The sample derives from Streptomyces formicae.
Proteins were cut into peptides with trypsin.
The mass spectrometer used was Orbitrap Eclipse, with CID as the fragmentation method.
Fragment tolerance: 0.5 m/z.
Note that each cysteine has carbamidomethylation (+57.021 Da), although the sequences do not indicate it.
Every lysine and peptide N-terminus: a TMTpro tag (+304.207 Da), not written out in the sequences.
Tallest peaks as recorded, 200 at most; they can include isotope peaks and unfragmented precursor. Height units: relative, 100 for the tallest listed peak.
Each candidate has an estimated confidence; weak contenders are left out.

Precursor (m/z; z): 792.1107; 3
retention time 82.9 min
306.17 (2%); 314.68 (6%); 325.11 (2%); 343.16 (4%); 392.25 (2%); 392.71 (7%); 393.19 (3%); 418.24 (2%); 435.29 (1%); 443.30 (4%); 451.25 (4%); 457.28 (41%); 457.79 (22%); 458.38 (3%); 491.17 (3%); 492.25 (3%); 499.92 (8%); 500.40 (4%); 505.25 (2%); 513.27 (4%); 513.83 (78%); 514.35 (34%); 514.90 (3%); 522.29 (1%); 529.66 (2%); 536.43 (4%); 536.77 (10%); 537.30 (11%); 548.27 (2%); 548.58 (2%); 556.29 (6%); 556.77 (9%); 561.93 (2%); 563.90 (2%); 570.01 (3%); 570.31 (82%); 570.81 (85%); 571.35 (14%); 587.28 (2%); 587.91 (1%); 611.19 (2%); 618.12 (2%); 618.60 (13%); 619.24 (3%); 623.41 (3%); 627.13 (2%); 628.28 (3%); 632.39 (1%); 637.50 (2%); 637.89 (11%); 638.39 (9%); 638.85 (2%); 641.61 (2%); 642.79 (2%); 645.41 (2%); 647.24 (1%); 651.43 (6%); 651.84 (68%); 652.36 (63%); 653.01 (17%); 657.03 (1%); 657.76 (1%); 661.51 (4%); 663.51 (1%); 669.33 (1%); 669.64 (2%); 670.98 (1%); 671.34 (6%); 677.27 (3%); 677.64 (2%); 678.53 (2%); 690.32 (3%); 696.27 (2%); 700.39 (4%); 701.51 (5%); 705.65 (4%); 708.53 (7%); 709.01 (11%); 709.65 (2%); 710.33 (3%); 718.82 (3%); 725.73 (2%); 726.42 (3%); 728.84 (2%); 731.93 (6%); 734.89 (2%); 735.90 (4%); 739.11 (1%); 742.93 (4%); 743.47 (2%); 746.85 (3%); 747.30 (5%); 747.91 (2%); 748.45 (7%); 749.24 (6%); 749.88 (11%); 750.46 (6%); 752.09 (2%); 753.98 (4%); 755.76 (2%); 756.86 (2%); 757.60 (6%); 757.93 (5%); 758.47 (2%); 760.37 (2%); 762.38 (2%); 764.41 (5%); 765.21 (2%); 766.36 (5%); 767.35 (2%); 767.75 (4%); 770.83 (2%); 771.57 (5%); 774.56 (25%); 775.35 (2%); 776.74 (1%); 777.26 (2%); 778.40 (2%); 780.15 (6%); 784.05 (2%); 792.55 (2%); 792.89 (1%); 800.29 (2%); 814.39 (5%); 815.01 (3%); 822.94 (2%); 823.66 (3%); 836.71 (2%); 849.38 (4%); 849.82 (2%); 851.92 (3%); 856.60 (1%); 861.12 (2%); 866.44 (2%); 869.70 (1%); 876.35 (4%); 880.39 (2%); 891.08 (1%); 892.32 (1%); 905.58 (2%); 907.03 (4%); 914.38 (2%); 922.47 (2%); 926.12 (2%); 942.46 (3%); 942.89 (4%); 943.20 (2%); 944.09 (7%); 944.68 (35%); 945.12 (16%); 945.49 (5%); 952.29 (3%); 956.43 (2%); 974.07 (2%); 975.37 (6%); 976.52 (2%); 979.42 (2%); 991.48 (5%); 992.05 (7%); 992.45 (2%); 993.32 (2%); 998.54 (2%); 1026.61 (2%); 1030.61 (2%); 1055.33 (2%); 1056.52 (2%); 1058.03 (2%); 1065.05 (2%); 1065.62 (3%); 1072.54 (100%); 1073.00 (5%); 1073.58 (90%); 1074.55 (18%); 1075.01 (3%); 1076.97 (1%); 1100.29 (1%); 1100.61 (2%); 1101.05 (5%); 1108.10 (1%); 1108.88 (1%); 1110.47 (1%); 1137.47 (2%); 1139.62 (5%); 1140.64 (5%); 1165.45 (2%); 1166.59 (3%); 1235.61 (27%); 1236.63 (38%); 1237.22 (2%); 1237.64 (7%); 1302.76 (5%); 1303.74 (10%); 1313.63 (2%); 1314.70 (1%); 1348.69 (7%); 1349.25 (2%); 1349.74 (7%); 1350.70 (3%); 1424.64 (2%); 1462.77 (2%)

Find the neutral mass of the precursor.
Using (m/z − 1.00728) × 3, the mass is 2373.310 Da.

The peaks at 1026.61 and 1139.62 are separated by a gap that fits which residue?
Observed difference: 113.01. Matching residue: leucine or isoleucine (L/I). Residue mass: 113.08.

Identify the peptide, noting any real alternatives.
SVHGVEILYPVQANAVFAR
Confidence: 99%

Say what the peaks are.
b1 = 392.25; y3 = 393.19; b6^2 = 457.28; y4 = 492.25; b7^2 = 513.83; y10^2 = 537.30; b8^2 = 570.81; y11^2 = 618.60; b3 = 628.28; b9^2 = 651.84; y7 = 748.45; b11^2 = 749.88; b7 = 1026.61; y10 = 1072.54; b8 = 1139.62; b8+i = 1140.64; y11 = 1235.61; b9 = 1302.76; y12 = 1348.69

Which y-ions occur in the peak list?
y3, y4, y7, y10, y11 and y12.

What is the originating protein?
Low-specificity L-threonine aldolase (KY5_0903c, A0A291Q2E9), residues 295 to 313.

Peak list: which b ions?
b1, b3, b6, b7, b8, b9 and b11.

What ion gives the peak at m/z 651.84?
The identity of the m/z 651.84 peak is b9^2: the first 9 residues (SVHGVEILY), charge 2+.